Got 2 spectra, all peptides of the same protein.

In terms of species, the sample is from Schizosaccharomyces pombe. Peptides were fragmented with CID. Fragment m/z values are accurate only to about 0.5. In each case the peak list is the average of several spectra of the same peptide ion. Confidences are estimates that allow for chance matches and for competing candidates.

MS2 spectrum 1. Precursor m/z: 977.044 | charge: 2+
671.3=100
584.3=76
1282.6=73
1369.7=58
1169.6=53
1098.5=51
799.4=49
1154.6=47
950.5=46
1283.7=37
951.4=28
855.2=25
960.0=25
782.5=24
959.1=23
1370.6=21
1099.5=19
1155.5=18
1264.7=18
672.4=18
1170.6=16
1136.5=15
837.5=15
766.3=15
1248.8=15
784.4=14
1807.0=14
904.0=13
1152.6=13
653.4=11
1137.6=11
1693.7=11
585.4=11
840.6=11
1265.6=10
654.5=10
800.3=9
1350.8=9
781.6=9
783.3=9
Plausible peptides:
* LEATQQLALWQSPLNLK | secure
Fragment annotation:
m/z 671.3: y6 or b6
m/z 584.3: y5
m/z 1282.6: y11 or b11
m/z 1369.7: b12
m/z 1169.6: y10
m/z 1098.5: y9
m/z 799.4: y7
m/z 1154.6: b10
m/z 950.5: b9-18
m/z 1370.6: b12 M+1
m/z 1099.5: y9 M+1
m/z 1155.5: b10 M+1
m/z 1264.7: y11-18
m/z 1170.6: y10 M+1
m/z 1136.5: b10-18
m/z 766.3: b7-18
m/z 784.4: b7
m/z 1807.0: b16
m/z 1152.6: y10-17
m/z 653.4: y6-18 or b6-18
m/z 1137.6: b10-18 M+1
m/z 1693.7: b15
m/z 800.3: y7 M+1

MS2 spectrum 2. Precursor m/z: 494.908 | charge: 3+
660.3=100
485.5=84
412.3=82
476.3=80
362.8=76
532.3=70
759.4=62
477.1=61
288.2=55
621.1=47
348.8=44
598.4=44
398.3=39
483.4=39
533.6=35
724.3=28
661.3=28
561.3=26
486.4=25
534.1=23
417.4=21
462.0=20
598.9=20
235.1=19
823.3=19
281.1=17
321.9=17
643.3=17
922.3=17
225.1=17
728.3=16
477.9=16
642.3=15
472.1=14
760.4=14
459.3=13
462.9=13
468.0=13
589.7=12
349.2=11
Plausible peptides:
* SHQHAYVQDEIR | secure
Fragment annotation:
m/z 660.3: y5
m/z 412.3: b7^2
m/z 476.3: b8^2
m/z 362.8: b6^2
m/z 532.3: y4
m/z 759.4: y6
m/z 288.2: y2
m/z 598.4: b10^2
m/z 533.6: b9^2
m/z 724.3: b6
m/z 661.3: y5 M+1
m/z 561.3: b5
m/z 462.0: y7^2
m/z 823.3: b7
m/z 281.1: b5^2
m/z 643.3: y5-17
m/z 225.1: b2
m/z 642.3: y5-18
m/z 760.4: y6 M+1

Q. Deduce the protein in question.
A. Uncharacterized FAD-binding protein C12C2.03c (SPBC12C2.03c, Q09744).

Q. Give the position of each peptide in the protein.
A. SHQHAYVQDEIR (491-502), LEATQQLALWQSPLNLK (549-565).

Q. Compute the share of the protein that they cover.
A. 29 of the 571 residues, or 5%.